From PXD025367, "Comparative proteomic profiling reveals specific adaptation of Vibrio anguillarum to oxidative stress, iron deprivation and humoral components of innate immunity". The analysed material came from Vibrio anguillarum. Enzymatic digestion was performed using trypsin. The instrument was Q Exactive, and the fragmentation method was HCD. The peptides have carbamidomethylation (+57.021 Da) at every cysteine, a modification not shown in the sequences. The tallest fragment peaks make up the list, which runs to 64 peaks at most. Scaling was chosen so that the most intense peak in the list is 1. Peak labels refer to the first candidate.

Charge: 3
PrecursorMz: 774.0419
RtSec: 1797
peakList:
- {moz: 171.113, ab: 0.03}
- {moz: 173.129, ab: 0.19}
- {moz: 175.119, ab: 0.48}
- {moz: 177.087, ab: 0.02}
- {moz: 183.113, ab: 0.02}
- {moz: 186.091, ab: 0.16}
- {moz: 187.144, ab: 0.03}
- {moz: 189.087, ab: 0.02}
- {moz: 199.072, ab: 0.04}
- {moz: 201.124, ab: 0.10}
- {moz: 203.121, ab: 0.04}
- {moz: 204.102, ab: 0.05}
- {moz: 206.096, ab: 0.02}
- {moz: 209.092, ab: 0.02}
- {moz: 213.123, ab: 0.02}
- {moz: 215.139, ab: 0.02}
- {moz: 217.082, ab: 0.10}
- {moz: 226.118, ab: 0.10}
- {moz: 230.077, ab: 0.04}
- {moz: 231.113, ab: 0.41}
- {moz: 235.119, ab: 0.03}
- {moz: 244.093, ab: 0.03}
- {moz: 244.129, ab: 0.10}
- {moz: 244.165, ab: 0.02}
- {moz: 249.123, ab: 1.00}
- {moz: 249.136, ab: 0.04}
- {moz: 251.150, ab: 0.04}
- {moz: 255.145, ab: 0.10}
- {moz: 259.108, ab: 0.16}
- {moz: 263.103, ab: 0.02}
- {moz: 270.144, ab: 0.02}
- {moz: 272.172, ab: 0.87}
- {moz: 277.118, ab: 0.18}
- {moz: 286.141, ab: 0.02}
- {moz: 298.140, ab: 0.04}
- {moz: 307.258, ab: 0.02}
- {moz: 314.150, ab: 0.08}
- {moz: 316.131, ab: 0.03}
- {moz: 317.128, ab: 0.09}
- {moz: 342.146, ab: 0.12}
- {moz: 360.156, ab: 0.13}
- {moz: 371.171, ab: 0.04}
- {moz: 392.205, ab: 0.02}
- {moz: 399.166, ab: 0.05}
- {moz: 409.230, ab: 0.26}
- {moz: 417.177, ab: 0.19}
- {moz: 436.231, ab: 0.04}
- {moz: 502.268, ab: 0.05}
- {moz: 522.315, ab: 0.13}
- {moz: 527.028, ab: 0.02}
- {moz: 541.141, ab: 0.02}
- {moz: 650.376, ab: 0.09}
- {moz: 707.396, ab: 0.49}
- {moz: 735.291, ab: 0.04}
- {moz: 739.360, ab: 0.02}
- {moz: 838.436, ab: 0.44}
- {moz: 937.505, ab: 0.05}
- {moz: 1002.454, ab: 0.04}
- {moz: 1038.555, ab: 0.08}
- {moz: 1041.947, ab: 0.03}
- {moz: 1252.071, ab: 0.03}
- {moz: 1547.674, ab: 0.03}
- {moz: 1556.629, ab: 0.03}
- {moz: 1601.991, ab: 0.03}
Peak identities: 175.119 -> y1 +R, 272.172 -> y2 +P, 409.230 -> y3 +H, 522.315 -> y4 +I, 650.376 -> y5 +Q, 707.396 -> y6 +G, 838.436 -> y7 +M, 937.505 -> y8 +V, 1038.555 -> y9 +T, 277.118 -> b2 +EF, 255.145 -> y2-NH3, 392.205 -> y3-NH3, 259.108 -> b2-H2O, 360.156 -> b3-H2O, 417.177 -> b4-H2O, 1002.454 -> b9-H2O, 249.123 -> a2, 171.113 -> int. GI, 173.129 -> int. TV-CO, 183.113 -> int. TV-H2O, 189.087 -> int. DT-CO, 199.072 -> int. DT-H2O, 201.124 -> int. TV, 217.082 -> int. DT, 230.077 -> int. DN, 235.119 -> int. HP, 244.129 -> int. DK, 251.150 -> int. IH, 263.103 -> int. FD, 286.141 -> int. GID, 317.128 -> int. MGQ, 436.231 -> int. GQIH
Proposed sequence: EFTGIDKDNFDTVMGQIHPR [confident]
PTMs: none
Molecular formula: C101H154N28O33S
Explained intensity: 77%
Bonds covered: 10 of 19
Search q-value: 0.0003
Protein: Type VI secretion system contractile sheath small subunit (tssB, A0A191W4D2)
Precursor neutral mass: 2319.104 Da